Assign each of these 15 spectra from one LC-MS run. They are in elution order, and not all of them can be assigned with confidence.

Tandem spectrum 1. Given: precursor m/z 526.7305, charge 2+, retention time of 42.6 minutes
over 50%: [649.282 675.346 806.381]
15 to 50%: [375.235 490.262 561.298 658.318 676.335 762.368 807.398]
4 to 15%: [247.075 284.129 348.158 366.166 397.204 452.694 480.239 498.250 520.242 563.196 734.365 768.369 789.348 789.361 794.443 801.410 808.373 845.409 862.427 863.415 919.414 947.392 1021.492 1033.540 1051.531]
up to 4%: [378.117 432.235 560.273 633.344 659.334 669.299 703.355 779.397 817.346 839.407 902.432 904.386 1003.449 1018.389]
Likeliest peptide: DMMNADISR
Confidence: very strong, 99%
Fragment ions: 375.235 y3, 490.262 y4, 561.298 y5, 675.346 y6, 806.381 y7, 247.075 b2, 378.117 b3, 563.196 b5, 658.318 y6-17, 789.361 y7-17, 919.414 y8-18

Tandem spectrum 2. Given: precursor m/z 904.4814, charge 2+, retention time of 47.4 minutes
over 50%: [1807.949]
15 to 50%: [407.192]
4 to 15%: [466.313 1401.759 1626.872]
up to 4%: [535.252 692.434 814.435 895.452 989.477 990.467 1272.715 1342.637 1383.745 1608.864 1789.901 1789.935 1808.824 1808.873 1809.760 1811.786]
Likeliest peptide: LRPVPGAQGPAQTQPQY
Confidence: strong, 90%
Fragment ions: 407.192 y3, 535.252 y4, 989.477 y9, 1342.637 y13, 466.313 b4, 1401.759 b14, 1626.872 b16, 1383.745 b14-18, 1608.864 b16-18, 1807.949 parent

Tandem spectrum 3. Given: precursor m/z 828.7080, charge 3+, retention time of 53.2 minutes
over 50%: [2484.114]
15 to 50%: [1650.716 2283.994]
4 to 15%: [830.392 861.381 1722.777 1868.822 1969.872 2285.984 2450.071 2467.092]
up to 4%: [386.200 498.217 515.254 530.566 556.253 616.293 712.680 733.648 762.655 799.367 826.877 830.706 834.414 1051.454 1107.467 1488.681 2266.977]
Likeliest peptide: TVANETFAPEGGDM[Oxidation]DIRPYDGGR
Confidence: moderate, 80%
Next best: none of these - very weak, 20%
Fragment ions: 1650.716 y15, 861.381 y16^2, 1868.822 y17, 1969.872 y18, 2283.994 y21, 386.200 b4, 616.293 b6, 2266.977 y21-17, 498.217 b5-17, 2484.114 parent

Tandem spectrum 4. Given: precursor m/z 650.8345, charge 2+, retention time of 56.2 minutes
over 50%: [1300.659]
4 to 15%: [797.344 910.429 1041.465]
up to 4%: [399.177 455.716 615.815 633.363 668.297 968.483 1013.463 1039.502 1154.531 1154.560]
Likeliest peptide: Q[Ammonia-loss]VGREDELMIK
Confidence: moderate, 70%
Next best: none of these - very weak, 30%
Fragment ions: 633.363 y5, 668.297 b6, 797.344 b7, 399.177 b7^2, 910.429 b8, 455.716 b8^2, 1041.465 b9, 1154.560 b10, 1300.659 parent

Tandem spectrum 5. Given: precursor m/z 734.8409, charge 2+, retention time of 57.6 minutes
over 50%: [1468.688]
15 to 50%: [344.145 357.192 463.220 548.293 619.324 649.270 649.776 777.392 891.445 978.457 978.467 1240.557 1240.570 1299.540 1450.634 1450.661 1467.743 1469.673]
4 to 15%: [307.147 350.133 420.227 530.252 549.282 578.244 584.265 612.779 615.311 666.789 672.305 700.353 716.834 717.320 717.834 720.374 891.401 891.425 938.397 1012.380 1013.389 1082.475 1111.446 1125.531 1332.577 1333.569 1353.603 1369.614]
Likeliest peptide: VEDFSNGTAGALC[Carbamidomethyl]K
Confidence: very strong, 99%
Fragment ions: 307.147 y2, 420.227 y3, 548.293 y5, 619.324 y6, 720.374 y7, 777.392 y8, 891.445 y9, 978.467 y10, 1125.531 y11, 1240.557 y12, 1369.614 y13, 344.145 b3, 578.244 b5, 350.133 int. DFS

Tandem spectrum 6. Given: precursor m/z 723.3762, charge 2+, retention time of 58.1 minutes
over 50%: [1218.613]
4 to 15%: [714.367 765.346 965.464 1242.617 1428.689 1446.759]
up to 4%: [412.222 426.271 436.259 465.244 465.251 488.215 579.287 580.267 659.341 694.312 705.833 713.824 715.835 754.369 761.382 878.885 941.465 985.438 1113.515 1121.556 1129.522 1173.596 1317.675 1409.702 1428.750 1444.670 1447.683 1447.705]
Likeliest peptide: QVPGVSLANN[Deamidated]GGFGK
Confidence: moderate, 75%
Next best: QVPGVSLAN[Deamidated]NGGFGK - very weak, 25%
Fragment ions (first sequence): 465.244 y5, 580.267 y6, 694.312 y7, 765.346 y8, 965.464 y10, 1121.556 y12, 1218.613 y13, 1317.675 y14, 659.341 y14^2, 1242.617 b13, 714.367 parent-18^2

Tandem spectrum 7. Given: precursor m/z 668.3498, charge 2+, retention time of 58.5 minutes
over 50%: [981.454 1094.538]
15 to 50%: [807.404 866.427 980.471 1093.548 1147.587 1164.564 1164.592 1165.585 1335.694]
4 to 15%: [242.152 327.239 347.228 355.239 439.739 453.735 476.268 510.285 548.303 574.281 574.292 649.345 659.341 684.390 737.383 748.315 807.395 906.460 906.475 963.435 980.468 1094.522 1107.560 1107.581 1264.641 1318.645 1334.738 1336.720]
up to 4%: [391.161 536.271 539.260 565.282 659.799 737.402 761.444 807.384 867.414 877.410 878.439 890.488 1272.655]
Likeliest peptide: AVAIN[Deamidated]ENFEISK
Confidence: strong, 90%
Next best: AVAINENFEISK picked at isotope +1 - very weak, 5%
Fragment ions (first sequence): 347.228 y3, 476.268 y4, 737.383 y6, 866.427 y7, 981.454 y8, 1094.538 y9, 1165.585 y10, 1264.641 y11, 242.152 b3, 355.239 b4, 963.435 y8-18, 539.260 y9-17^2, 574.281 y10-18^2, 327.239 a4, 659.341 parent-18^2, 391.161 int. ENF

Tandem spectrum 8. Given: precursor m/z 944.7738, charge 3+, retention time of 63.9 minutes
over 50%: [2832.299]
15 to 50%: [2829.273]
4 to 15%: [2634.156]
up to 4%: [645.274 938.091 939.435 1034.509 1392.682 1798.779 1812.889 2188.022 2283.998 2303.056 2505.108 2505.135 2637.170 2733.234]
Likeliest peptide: VVESDDPDYYEKPFNPDGITPGSYK
Confidence: strong, 90%
Fragment ions: 1034.509 y10, 1392.682 y13, 1812.889 y16, 2188.022 y19, 2303.056 y20, 2505.108 y22, 2634.156 y23, 2733.234 y24, 645.274 b6, 1798.779 b15, 2832.299 parent

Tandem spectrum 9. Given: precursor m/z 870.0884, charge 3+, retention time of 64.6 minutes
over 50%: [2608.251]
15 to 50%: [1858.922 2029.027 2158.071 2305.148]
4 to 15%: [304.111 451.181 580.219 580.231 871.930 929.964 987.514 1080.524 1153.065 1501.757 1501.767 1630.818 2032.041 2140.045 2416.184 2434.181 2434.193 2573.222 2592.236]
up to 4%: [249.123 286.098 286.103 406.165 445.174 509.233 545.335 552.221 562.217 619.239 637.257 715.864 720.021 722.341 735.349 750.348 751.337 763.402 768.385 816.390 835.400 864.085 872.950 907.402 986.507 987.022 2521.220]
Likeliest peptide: SSEFEGLDLEAGHFTEGKEPTTVK
Confidence: strong, 90%
Fragment ions: 545.335 y5, 715.864 y13^2, 1501.767 y14, 1630.818 y15, 1858.922 y17, 929.964 y17^2, 986.507 y18^2, 2029.027 y19, 2158.071 y20, 2305.148 y21, 1153.065 y21^2, 2434.181 y22, 2521.220 y23, 304.111 b3, 451.181 b4, 580.219 b5, 637.257 b6, 2140.045 y20-18, 2416.184 y22-18, 286.103 b3-18, 562.217 b5-18, 619.239 b6-18, 751.337 b14-18^2, 864.085 parent-18^3, 2608.251 parent, 249.123 int. FT, 406.165 int. EFE

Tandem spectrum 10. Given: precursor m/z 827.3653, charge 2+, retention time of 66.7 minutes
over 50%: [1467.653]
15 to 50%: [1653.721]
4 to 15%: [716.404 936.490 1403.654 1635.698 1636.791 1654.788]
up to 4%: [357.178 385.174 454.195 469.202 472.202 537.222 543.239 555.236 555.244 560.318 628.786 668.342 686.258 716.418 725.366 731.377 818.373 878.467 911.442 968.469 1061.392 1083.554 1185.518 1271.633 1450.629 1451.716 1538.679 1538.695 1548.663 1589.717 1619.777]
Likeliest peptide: DAPGGAGC[Carbamidomethyl]GWGNM[Oxidation]LFK
Confidence: very strong, 99%
Fragment ions: 668.342 y5, 725.366 y6, 911.442 y7, 968.469 y8, 1185.518 y10, 628.786 y11^2, 1467.653 y14, 1538.695 y15, 469.202 b6, 686.258 b8, 1403.654 y14-64, 1450.629 y14-17, 1653.721 parent

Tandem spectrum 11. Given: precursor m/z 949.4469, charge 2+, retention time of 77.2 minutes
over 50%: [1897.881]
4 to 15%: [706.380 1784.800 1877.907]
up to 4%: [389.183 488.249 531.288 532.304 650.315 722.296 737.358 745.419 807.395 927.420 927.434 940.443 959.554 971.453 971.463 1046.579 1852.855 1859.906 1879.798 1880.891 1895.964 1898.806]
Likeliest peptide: LPFYENYYAGGFN[Deamidated]SVR
Confidence: moderate, 75%
Next best: none of these - very weak, 25%
Fragment ions: 737.358 y7, 971.453 y9, 650.315 b5, 927.420 b7

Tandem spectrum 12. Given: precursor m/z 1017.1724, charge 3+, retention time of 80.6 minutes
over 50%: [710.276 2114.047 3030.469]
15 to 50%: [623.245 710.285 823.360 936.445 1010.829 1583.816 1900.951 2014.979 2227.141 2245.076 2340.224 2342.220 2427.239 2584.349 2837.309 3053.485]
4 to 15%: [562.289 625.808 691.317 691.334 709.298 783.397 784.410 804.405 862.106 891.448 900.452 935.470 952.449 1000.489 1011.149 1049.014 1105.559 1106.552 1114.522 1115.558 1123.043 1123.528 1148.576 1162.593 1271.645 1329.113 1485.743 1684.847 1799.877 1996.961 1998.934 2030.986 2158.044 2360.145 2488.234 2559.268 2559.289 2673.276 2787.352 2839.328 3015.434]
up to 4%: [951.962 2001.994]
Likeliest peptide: VLYDAEISQIHQSVTDTNVILSMDNSR[Deamidated]
Confidence: moderate, 80%
Next best: VLYDAEISQIHQSVTDTNVILSMDN[Deamidated]SR - very weak, 10%
Fragment ions (first sequence): 623.245 y5, 710.276 y6, 823.360 y7, 936.445 y8, 625.808 y11^2, 2030.986 y18, 1123.528 y20^2, 2488.234 y22, 2559.268 y23, 2837.309 y25, 562.289 b5, 691.334 b6, 804.405 b7, 891.448 b8, 1583.816 b14, 1684.847 b15, 1799.877 b16, 900.452 b16^2, 1900.951 b17, 2014.979 b18, 2114.047 b19, 2227.141 b20, 2340.224 b21, 2427.239 b22, 2673.276 b24, 2787.352 b25, 1114.522 y20-18^2, 1329.113 y24-17^2, 1115.558 b10-17, 783.397 b14-18^2, 1996.961 b18-18, 1049.014 b19-17^2, 1105.559 b20-17^2, 1011.149 parent-18^3

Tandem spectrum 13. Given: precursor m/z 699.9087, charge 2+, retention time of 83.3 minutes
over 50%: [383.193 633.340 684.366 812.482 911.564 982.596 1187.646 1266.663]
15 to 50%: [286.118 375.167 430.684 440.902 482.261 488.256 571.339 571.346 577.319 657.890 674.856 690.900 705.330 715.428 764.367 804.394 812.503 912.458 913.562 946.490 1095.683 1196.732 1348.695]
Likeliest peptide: AMTLAVLQPVLDK
Confidence: very strong, 99%
Fragment ions: 571.346 y5, 911.564 y8, 982.596 y9, 1095.683 y10, 1196.732 y11, 488.256 b5, 690.900 parent-18^2

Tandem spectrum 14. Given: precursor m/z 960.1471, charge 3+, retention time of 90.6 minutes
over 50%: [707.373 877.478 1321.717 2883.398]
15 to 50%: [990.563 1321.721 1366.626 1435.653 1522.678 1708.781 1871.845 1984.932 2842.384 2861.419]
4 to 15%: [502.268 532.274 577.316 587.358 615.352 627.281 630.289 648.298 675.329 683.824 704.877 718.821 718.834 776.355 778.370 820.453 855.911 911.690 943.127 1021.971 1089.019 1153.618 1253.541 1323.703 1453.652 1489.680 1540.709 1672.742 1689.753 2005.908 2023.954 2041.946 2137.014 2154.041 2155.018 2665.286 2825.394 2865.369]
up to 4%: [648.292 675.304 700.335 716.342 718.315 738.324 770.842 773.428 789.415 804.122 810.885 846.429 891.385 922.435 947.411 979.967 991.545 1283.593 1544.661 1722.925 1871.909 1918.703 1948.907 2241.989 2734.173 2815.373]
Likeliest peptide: FAVGN[Deamidated]GTQDTFTLSDPAYIGLPTSGAFK picked at isotope +2
Confidence: strong, 90%
Fragment ions: 707.373 y7, 820.453 y8, 877.478 y9, 990.563 y10, 1153.618 y11, 577.316 y11^2, 1321.717 y13, 648.298 b7, 776.355 b8, 891.385 b9, 630.289 b7-18, 502.268 int. PAYIG, 615.352 int. PAYIGL

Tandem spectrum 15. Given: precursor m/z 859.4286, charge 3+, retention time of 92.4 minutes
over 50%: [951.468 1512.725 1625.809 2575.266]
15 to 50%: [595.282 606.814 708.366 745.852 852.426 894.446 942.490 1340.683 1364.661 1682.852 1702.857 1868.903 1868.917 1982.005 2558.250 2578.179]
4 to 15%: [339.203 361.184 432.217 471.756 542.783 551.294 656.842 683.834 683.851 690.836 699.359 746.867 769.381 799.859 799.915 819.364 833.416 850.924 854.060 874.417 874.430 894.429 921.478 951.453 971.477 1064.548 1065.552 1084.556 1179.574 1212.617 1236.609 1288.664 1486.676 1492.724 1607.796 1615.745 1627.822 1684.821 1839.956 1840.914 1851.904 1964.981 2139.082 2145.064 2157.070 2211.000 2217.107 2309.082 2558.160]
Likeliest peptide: GAGGFHISFPIQQGDIGWIYAADR
Confidence: very strong, 99%
Fragment ions: 361.184 y3, 432.217 y4, 595.282 y5, 708.366 y6, 894.446 y7, 951.468 y8, 1064.548 y9, 1179.574 y10, 1236.609 y11, 1364.661 y12, 1492.724 y13, 746.867 y13^2, 1702.857 y15, 874.417 b9, 971.477 b10, 1084.556 b11, 542.783 b11^2, 1212.617 b12, 606.814 b12^2, 1340.683 b13, 699.359 b14^2, 1512.725 b15, 1625.809 b16, 1682.852 b17, 1868.903 b18, 1982.005 b19, 2145.064 b20, 1684.821 y15-18, 690.836 b14-17^2, 1607.796 b16-18, 833.416 b17-17^2, 1851.904 b18-17, 1964.981 b19-17, 1840.914 a18, 339.203 int. PIQ, 1065.552 y9 13C

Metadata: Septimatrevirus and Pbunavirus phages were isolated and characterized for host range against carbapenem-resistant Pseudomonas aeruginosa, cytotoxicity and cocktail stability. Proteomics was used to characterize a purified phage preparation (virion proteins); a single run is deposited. The protease here was trypsin. These spectra were measured on timsTOF HT.